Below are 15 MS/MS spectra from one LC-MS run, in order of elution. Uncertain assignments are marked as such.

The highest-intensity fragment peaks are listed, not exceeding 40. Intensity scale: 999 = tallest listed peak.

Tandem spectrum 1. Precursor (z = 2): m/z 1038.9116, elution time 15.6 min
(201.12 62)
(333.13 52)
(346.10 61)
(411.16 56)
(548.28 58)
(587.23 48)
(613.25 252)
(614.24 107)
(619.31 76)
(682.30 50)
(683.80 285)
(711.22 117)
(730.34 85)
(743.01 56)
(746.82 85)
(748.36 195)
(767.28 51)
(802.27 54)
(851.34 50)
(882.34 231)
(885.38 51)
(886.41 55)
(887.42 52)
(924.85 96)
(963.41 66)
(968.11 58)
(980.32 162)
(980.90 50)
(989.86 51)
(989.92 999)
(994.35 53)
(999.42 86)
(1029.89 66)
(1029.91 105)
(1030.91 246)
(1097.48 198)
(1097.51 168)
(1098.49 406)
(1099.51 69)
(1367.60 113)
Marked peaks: 548.28: y5 | 619.31: y6 | 748.36: y7 | 1097.51: y10 | 683.80: y13^2+ | 924.85: y17^2+ | 711.22: b6 | 980.32: b9 | 730.34: y7-18 | 746.82: y15-98^2+ | 851.34: y16-18^2+ | 613.25: b6-98 | 882.34: b9-98 | 201.12: a2 | 989.92: precursor-98^2+ | 1029.91: precursor-18^2+
Candidates:
* VEEEGS[Phospho]PGDPDHEASTQGR, 0.90
Calculated monoisotopic mass: 2075.8069 Da
Backbone bonds with an ion: 6 of 18
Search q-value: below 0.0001
Protein: Opioid growth factor receptor (OGFR, Q9NZT2)

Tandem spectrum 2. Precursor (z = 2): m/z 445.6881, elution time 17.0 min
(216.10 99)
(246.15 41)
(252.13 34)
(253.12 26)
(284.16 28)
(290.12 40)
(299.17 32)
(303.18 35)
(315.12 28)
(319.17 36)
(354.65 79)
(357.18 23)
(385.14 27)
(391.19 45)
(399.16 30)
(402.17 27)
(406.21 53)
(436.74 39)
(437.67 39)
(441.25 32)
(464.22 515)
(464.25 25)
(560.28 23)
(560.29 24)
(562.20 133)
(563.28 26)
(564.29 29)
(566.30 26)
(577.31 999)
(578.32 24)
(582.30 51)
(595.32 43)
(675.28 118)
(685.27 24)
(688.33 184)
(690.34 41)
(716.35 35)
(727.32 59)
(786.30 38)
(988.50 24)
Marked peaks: 562.20: y4 | 675.28: y5 | 402.17: y6^2+ | 216.10: b2 | 464.22: y4-98 | 577.31: y5-98 | 786.30: y6-17
Candidates:
* SQIYGS[Phospho]R, 0.90
Calculated monoisotopic mass: 889.3695 Da
Backbone bonds with an ion: 3 of 6
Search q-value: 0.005
Protein: X-ray repair cross-complementing protein 6 (XRCC6, P12956)

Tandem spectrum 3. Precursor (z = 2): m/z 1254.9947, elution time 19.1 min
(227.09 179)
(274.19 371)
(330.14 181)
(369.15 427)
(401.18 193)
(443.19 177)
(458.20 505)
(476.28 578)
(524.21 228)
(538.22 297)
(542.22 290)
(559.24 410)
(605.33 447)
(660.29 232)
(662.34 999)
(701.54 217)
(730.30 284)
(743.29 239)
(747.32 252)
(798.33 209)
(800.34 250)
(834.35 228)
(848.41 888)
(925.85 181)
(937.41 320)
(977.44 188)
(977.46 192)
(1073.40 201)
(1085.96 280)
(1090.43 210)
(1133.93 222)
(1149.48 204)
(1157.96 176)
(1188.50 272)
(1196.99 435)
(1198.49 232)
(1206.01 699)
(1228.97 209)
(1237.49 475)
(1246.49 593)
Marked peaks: 274.19: y2 | 476.28: y4 | 605.33: y5 | 662.34: y6 | 848.41: y8 | 977.46: y9 | 1090.43: y21^2+ | 1133.93: y22^2+ | 330.14: b3 | 458.20: b5 | 559.24: b6 | 660.29: b7 | 747.32: b8 | 834.35: b9 | 743.29: y13-18^2+ | 369.15: b4-18 | 542.22: b6-17 | 730.30: b8-17 | 1206.01: precursor-98^2+ | 1246.49: precursor-17^2+
Candidates:
* NQSGATTSSGDTES[Phospho]EEGEGETTVR, 0.80
* NQSGATTSSGDT[Phospho]ESEEGEGETTVR, 0.10
Localization is not certain.
Protein: Solute carrier family 45 member 4 (SLC45A4, Q5BKX6)

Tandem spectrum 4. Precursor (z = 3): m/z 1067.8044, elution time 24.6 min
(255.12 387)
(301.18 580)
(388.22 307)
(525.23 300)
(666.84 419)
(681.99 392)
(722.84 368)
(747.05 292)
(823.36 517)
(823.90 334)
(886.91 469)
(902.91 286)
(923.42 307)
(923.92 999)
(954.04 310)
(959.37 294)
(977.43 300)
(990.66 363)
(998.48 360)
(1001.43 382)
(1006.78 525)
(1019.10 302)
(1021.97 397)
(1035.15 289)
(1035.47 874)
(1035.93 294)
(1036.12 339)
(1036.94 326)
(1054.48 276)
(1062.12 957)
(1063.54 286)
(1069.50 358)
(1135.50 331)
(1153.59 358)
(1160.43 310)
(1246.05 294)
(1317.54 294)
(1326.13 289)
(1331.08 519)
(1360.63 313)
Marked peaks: 301.18: y3 | 388.22: y4 | 959.37: y9 | 1160.43: y11 | 1246.05: y24^2+ | 977.43: y29^3+ | 823.36: b17^2+ | 923.42: b19^2+ | 525.23: b6-18 | 1035.15: precursor-98^3+ | 1062.12: precursor-17^3+
Candidates:
* SPSPSSPAAVNHHSSSDISPVSNES[Phospho]TSSSPGK, 0.15
* SPSPSSPAAVNHHSSSDISPVSNESTSSS[Phospho]PGK, 0.10
* SPSPSSPAAVNHHSSSDISPVSNESTSS[Phospho]SPGK, 0.10
* SPSPSSPAAVNHHSSSDISPVSNESTS[Phospho]SSPGK, 0.10
Localization is not certain.

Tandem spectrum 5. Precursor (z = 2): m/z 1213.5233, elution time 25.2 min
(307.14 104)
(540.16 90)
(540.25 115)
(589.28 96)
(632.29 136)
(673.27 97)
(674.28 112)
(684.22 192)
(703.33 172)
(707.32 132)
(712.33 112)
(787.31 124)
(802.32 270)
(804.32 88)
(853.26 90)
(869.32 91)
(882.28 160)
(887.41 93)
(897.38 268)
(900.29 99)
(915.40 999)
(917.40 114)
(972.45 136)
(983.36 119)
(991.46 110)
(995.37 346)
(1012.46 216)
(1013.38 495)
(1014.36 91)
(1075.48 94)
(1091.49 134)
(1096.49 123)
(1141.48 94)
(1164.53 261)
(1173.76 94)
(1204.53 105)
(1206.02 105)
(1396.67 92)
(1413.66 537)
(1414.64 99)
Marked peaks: 632.29: y6 | 703.33: y7 | 1091.49: y11 | 1413.66: y14 | 1141.48: y21^2+ | 684.22: b6 | 900.29: b8 | 1013.38: b9 | 972.45: y10-18 | 673.27: b7-98 | 802.32: b8-98 | 882.28: b8-18 | 915.40: b9-98 | 995.37: b9-18 | 1012.46: b10-98 | 1164.53: precursor-98^2+ | 1204.53: precursor-18^2+
Candidates:
* GSKS[Phospho]EDSELPPQTASEAPSEGSR, 0.55
* GS[Phospho]KSEDSELPPQTASEAPSEGSR, 0.30
Localization is not certain.
Protein: SH3 and PX domain-containing protein 2A (SH3PXD2A, Q5TCZ1)

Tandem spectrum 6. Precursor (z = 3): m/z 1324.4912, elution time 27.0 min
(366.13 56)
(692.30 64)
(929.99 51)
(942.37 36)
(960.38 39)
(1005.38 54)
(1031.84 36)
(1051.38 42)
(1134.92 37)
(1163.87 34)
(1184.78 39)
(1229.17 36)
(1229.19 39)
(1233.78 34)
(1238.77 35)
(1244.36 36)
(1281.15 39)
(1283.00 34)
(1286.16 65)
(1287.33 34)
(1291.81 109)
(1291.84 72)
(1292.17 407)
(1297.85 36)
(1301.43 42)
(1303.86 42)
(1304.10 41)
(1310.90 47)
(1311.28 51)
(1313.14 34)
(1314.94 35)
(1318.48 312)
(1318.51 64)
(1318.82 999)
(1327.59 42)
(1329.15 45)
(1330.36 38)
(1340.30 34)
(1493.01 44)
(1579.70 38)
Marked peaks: 692.30: y5 | 1051.38: y8 | 1005.38: y16^2+ | 1493.01: y23^2+ | 1238.77: y29^3+ | 1291.84: precursor-98^3+ | 1318.48: precursor-18^3+ | 1318.82: precursor-17^3+
Candidates:
* EKQEEEVDY[Phospho]ESEEEEEREGEENDDEDMQEER, 0.30
* EKQEEEVDYES[Phospho]EEEEEREGEENDDEDMQEER, 0.30
Localization is not certain.

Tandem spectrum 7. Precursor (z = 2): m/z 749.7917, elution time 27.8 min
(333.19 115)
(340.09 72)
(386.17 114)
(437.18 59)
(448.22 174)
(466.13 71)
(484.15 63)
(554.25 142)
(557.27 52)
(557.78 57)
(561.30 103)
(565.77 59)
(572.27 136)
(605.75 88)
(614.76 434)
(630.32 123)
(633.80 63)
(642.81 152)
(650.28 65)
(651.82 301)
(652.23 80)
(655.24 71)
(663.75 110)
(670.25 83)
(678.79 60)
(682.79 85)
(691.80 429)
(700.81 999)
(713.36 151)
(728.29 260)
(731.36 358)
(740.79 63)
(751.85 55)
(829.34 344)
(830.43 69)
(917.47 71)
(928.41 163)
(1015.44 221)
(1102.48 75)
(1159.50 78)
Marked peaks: 333.19: y3 | 448.22: y4 | 561.30: y5 | 728.29: y6 | 829.34: y7 | 928.41: y8 | 1015.44: y9 | 1102.48: y10 | 1159.50: y11 | 663.75: y12^2+ | 340.09: b3 | 484.15: b5 | 670.25: b7 | 630.32: y6-98 | 731.36: y7-98 | 830.43: y8-98 | 917.47: y9-98 | 614.76: y12-98^2+ | 655.24: y12-17^2+ | 650.28: y13-98^2+ | 386.17: b5-98 | 466.13: b5-18 | 572.27: b7-98 | 652.23: b7-18 | 700.81: precursor-98^2+ | 740.79: precursor-18^2+
Candidates:
* TAS[Phospho]GSSVTS[Phospho]LDGTR, 0.98
Calculated monoisotopic mass: 1497.5749 Da
Backbone bonds with an ion: 10 of 13
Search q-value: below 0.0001
Protein: Protein NDRG1 (NDRG1, Q92597)

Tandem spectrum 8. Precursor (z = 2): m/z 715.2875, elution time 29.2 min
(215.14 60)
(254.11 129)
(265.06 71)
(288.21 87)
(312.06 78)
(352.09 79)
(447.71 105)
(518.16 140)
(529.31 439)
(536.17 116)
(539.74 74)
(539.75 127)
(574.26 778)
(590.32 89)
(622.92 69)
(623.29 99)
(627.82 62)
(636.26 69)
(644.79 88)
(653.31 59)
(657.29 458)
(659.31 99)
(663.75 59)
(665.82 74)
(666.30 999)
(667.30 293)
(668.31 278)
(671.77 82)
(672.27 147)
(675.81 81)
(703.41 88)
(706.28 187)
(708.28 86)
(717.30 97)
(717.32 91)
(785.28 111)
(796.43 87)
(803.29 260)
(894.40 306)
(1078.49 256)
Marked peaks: 288.21: y2 | 529.31: y5 | 894.40: y8 | 447.71: y8^2+ | 1078.49: y10 | 539.75: y10^2+ | 671.77: y12^2+ | 352.09: b3 | 536.17: b5 | 796.43: y8-98 | 574.26: y11-98^2+ | 254.11: b3-98 | 518.16: b5-18 | 803.29: b8-98 | 666.30: precursor-98^2+ | 706.28: precursor-18^2+ | 265.06: int(PS[Phospho])
Candidates:
* SPS[Phospho]PSPTS[Phospho]PGSLR, 0.80
* SPS[Phospho]PSPT[Phospho]SPGSLR, 0.10
* S[Phospho]PSPSPTS[Phospho]PGSLR, 0.05
Localization is not certain.
Protein: Serine/threonine-protein kinase DCLK1 (DCLK1, O15075)

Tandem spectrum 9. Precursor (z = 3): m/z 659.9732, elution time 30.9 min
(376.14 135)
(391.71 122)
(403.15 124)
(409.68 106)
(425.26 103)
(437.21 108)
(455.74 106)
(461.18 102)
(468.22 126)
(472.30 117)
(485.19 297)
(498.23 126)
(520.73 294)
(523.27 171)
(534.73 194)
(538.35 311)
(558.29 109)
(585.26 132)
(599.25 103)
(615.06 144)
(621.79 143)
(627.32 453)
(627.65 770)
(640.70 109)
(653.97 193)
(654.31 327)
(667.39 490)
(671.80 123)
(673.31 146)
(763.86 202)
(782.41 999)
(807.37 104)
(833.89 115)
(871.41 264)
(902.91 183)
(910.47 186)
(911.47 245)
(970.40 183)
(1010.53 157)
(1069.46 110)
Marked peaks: 425.26: y3 | 538.35: y4 | 667.39: y5 | 782.41: y6 | 391.71: y6^2+ | 910.47: y7 | 455.74: y7^2+ | 763.86: y12^2+ | 485.19: b7^2+ | 534.73: b8^2+ | 833.89: b13^2+ | 902.91: y14-17^2+ | 871.41: b7-98 | 671.80: b11-98^2+ | 627.32: precursor-98^3+ | 653.97: precursor-18^3+ | 654.31: precursor-17^3+ | 627.65: precursor-98^3+ M+1
Candidates:
* RKS[Phospho]QMEEVQDELIHR, 0.99
Calculated monoisotopic mass: 1976.9139 Da
Backbone bonds with an ion: 8 of 14
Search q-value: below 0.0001
Protein: Epidermal growth factor receptor kinase substrate 8 (EPS8, Q12929)

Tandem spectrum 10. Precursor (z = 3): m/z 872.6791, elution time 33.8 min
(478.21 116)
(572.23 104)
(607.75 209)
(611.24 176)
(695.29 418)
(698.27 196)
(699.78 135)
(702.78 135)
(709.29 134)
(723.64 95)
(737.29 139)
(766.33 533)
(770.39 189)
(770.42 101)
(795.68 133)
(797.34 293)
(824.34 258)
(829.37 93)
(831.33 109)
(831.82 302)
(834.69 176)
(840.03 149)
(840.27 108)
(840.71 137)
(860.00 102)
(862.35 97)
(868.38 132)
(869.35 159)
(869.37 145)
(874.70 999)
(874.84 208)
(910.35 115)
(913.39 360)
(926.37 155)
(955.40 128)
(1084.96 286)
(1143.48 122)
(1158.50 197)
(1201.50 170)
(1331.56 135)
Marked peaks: 695.29: y7 | 766.33: y8 | 913.39: y9 | 831.33: y17^2+ | 874.84: y18^2+ | 910.35: y19^2+ | 611.24: b5 | 698.27: b6 | 797.34: b7 | 868.38: b8 | 955.40: b9 | 478.21: b9^2+ | 1143.48: b11 | 572.23: b11^2+ | 607.75: b12^2+ | 737.29: b15^2+ | 770.39: b8-98 | 699.78: b14-18^2+ | 840.03: precursor-98^3+
Candidates:
* SVS[Phospho]KESVASMGADSGDDFASDGSSSR, 0.75
* S[Phospho]VSKESVASMGADSGDDFASDGSSSR, 0.10
* SVSKES[Phospho]VASMGADSGDDFASDGSSSR, 0.05
Localization is not certain.
Protein: Golgin subfamily A member 1 (GOLGA1, Q92805)

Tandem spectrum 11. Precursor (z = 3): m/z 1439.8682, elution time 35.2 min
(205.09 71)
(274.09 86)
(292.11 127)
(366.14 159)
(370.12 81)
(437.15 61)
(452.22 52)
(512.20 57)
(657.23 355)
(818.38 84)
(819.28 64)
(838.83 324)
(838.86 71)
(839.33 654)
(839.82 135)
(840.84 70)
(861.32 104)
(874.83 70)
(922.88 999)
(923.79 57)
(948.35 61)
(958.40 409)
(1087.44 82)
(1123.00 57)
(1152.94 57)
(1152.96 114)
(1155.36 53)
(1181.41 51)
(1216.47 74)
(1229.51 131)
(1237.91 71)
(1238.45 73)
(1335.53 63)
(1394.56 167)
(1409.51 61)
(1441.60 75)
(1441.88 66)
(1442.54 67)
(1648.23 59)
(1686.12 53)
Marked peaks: 861.32: b7 | 948.35: b8 | 1442.54: y25-98^2+
Candidates:
* WVEDSDESGDTDDPEEEEEEAPAPNEEETC[Carbamidomethyl]ENNES[Phospho]PK, 0.20
* WVEDSDESGDT[Phospho]DDPEEEEEEAPAPNEEETC[Carbamidomethyl]ENNESPK, 0.20
* WVEDSDES[Phospho]GDTDDPEEEEEEAPAPNEEETC[Carbamidomethyl]ENNESPK, 0.15
Localization is not certain.

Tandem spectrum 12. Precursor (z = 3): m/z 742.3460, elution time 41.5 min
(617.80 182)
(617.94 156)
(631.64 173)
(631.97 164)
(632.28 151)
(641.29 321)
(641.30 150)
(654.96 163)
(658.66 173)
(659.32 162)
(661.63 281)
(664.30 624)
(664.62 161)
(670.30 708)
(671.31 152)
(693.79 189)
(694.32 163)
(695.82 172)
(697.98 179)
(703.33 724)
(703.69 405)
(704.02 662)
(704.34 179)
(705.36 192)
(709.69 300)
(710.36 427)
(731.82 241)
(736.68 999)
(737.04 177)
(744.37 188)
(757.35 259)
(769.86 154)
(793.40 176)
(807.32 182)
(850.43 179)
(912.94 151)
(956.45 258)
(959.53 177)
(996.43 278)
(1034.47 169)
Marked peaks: 757.35: y7 | 617.80: y12^2+ | 793.40: y15^2+ | 850.43: y16^2+ | 769.86: b15-17^2+ | 996.43: b19-17^2+ | 709.69: precursor-98^3+ | 736.68: precursor-17^3+
Candidates:
* S[Phospho]ASSLNHTILAGVHSNDHSVV, 0.35
* SAS[Phospho]SLNHTILAGVHSNDHSVV, 0.15
* SASS[Phospho]LNHTILAGVHSNDHSVV, 0.10
Localization is not certain.

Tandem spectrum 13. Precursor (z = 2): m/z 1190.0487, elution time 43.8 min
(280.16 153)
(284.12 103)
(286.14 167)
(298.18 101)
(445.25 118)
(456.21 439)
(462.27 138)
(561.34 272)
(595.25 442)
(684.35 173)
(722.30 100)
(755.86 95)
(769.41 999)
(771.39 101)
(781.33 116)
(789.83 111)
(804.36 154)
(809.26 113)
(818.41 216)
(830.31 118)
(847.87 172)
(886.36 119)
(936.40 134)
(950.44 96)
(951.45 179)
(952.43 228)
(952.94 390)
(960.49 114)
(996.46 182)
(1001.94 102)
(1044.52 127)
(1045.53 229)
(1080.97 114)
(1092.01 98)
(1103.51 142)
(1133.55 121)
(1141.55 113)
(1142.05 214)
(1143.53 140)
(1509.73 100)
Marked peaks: 595.25: y5 | 1103.51: y11 | 781.33: y15^2+ | 462.27: b5 | 561.34: b6 | 818.41: b8
Candidates:
* VPPAPVPC[Carbamidomethyl]PPPS[Phospho]PGPSAVPSS[Phospho]PK, 0.45
* VPPAPVPC[Carbamidomethyl]PPPS[Phospho]PGPSAVPS[Phospho]SPK, 0.15
Localization is not certain.

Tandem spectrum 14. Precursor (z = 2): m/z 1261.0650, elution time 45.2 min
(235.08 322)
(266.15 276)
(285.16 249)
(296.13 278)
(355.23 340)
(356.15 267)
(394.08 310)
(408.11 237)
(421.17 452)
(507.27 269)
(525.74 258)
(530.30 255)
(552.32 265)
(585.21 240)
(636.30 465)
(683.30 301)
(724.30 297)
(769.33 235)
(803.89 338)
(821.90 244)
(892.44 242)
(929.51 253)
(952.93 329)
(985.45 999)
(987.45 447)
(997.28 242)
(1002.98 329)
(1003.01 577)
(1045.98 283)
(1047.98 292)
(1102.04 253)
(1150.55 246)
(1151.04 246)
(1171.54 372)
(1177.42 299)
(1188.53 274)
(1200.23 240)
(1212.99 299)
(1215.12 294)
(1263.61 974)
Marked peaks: 985.45: y9 | 1171.54: y11 | 952.93: y18^2+ | 421.17: b4
Candidates:
* SM[Oxidation]VSPVPS[Phospho]PTGTISVPNSC[Carbamidomethyl]PASPR, 0.40
* SM[Oxidation]VSPVPSPTGT[Phospho]ISVPNSC[Carbamidomethyl]PASPR, 0.10
* SM[Oxidation]VSPVPSPT[Phospho]GTISVPNSC[Carbamidomethyl]PASPR, 0.05
Localization is not certain.

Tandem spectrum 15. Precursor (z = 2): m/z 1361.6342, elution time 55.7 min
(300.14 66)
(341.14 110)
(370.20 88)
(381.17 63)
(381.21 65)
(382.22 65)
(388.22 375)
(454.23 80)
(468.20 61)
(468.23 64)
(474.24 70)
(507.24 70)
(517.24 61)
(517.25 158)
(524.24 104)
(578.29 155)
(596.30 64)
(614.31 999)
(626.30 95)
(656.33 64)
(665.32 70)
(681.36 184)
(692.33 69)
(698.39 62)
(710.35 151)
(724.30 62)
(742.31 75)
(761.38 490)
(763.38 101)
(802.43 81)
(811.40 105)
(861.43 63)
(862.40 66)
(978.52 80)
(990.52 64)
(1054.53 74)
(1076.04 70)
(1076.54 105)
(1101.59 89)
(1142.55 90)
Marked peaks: 388.22: y4 | 517.25: y5 | 614.31: y6 | 761.38: y7 | 1101.59: y10 | 474.24: b5 | 370.20: y4-18 | 596.30: y6-18 | 1076.04: y22-98^2+ | 341.14: int(PEN) | 454.23: int(PENL) | 468.20: int(PEPGS) | 681.36: int(PENLNL) | 1076.54: y22-98^2+ M+1
Candidates:
* VVGSMPTAGSAGS[Phospho]VPENLNLFPEPGSK, 0.35
* VVGSMPTAGS[Phospho]AGSVPENLNLFPEPGSK, 0.15
* VVGSMPT[Phospho]AGSAGSVPENLNLFPEPGSK, 0.10
Localization is not certain.

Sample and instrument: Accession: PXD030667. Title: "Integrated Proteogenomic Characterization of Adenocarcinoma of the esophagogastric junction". Species: Homo sapiens. Proteolytic enzyme: trypsin. The data come from autoflex.